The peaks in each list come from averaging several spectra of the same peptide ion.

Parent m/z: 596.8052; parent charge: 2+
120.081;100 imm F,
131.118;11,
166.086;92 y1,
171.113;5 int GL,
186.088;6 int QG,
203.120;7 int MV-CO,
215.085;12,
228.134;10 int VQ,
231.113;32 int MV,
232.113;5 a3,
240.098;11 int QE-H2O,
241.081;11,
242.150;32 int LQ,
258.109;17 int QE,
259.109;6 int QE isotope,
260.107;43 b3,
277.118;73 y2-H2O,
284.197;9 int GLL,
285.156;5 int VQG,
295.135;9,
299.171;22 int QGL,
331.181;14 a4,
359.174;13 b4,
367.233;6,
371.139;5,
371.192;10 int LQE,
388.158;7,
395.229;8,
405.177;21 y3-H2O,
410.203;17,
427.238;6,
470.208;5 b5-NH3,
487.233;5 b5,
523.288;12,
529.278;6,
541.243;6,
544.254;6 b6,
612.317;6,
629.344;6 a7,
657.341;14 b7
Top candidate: AGMVQGLLQEF [0.99]
Modified residues: none; Molecular formula: C53H85N13O16S; Calculated mass: 1191.5958 Da; Bonds covered: 6 of 10; Taxon: Escherichia coli

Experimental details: The sample was obtained from Escherichia coli. Fragmented using HCD.